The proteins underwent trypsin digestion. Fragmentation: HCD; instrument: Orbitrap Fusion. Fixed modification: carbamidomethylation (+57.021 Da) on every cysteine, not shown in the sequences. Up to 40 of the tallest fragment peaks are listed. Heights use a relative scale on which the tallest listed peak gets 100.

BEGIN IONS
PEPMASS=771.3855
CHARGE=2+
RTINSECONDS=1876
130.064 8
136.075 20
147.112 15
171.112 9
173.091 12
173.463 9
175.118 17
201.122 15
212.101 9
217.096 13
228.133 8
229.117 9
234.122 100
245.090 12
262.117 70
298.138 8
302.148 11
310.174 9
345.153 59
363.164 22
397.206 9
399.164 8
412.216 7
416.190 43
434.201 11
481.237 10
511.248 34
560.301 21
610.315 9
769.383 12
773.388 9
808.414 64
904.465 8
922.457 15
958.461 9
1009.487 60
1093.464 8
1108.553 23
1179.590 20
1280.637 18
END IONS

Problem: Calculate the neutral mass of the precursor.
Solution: M = (m/z − 1.00728) × 2 = 1540.756 Da.

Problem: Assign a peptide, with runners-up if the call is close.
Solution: NFTAVSNPTVNSYK [99%]

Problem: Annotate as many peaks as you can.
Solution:
147.112: y(1)
310.174: y(2)
397.206: y(3)
511.248: y(4)
610.315: y(5)
808.414: y(7)
922.457: y(8)
1009.487: y(9)
1108.553: y(10)
1179.590: y(11)
1280.637: y(12)
262.117: b(2)
363.164: b(3)
434.201: b(4)
245.090: b(2)-NH3
345.153: b(3)-H2O
416.190: b(4)-H2O
234.122: a(2)
171.112: internal AV
173.091: internal TA
201.122: internal TV
212.101: internal NP
412.216: internal NPTV
136.075: immonium Y

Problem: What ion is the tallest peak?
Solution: You are looking at a(2) at m/z 234.122, which corresponds to the first 2 residues (NF), charge 1+, minus CO.

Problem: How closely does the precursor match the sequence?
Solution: We calculate m/z 771.3834, so the error is +2.8 ppm.